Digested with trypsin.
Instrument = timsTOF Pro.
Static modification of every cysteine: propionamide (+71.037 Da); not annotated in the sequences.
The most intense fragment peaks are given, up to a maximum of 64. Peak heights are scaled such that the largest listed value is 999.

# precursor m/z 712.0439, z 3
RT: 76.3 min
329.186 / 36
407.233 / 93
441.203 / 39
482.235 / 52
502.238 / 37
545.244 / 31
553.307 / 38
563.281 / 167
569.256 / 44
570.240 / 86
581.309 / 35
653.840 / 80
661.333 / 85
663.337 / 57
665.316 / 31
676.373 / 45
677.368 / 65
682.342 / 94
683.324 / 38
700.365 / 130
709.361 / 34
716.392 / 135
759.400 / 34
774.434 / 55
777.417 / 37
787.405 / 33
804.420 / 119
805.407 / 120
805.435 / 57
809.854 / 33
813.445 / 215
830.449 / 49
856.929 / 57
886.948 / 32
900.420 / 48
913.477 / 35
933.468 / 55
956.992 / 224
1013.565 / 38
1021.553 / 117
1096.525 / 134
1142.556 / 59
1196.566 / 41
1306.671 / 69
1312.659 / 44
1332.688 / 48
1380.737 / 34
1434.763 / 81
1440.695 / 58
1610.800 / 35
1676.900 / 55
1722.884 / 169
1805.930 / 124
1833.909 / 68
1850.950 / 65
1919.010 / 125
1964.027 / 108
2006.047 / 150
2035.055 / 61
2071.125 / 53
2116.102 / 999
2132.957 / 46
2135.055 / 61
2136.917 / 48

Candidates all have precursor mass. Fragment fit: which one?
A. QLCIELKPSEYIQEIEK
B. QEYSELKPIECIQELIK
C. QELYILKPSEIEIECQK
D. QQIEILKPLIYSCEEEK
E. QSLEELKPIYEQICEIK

E, that is, QSLEELKPIYEQICEIK. The b and y ions that match come to 1 for A, 1 for B, 2 for C, 1 for D and 15 for E.

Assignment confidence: near certain, 99%
Fragment ions: 563.28: y4; 2006.05: y16; 1096.53: y8; 700.37: b6; 1919.01: y15; 1805.93: y14; 804.42: y6; 1021.55: b9-NH3; 682.34: b6-H2O; 570.24: b5-NH3; 1434.76: y11; 653.84: y10^2; 1306.67: y10; 933.47: y7; 1676.90: y13; 774.43: y12^2; 830.45: y13-NH3^2; 676.37: y5; 569.26: b5-H2O; 1312.66: b11-H2O; 441.20: b4-NH3; 683.32: b6-NH3; 777.42: b13-H2O^2; 329.19: b3; 709.36: y11-NH3^2; 787.41: y6-NH3